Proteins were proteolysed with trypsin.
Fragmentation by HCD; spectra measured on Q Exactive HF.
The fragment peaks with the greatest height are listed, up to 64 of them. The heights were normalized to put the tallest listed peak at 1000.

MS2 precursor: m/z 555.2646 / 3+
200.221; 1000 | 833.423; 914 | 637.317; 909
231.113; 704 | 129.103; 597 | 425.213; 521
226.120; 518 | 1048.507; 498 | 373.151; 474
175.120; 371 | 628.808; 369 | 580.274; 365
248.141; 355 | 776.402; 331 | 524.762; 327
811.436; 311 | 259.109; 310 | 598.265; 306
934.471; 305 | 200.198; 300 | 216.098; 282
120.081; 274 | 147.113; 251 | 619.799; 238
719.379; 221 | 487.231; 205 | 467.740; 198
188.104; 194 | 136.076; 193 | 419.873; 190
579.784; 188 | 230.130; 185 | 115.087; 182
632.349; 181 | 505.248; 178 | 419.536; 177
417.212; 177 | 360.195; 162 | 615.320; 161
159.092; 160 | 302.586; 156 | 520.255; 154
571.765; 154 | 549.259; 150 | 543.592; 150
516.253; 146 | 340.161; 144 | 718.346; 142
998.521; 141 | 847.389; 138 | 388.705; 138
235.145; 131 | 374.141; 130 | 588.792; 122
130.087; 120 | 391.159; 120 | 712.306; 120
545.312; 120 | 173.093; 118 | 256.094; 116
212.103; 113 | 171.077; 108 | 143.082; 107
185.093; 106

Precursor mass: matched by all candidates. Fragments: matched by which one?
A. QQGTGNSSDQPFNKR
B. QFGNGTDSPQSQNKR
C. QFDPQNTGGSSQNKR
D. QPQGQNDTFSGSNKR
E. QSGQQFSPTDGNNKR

Chosen: C (QFDPQNTGGSSQNKR). Counting the matched b and y ions gives 1 for A, 3 for B, 16 for C, 2 for D and 2 for E.

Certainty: 99%
Explained peaks: imm. F (120.08), y1 (175.12), internal-NT-CO (188.10), internal-NT (216.10), internal-PQ (226.12), a2 (248.14), b2-NH3 (259.11), internal-PQN (340.16), y6++ (360.20), b3-H2O (373.15), y7++ (388.71), b3 (391.16), y8++ (417.21), y12+++ (425.21), y9++ (467.74), y10-NH3++ (516.25), y10++ (524.76), y4 (545.31), precursor-H2O+++ (549.26), y11-H2O++ (579.78), y11-NH3++ (580.27), y11++ (588.79), b5-H2O (598.27), y5-NH3 (615.32), y12-NH3++ (628.81), y5 (632.35), y12++ (637.32), b6-H2O (712.31), y6 (719.38), y7 (776.40), y8 (833.42), y9 (934.47), y10 (1048.51)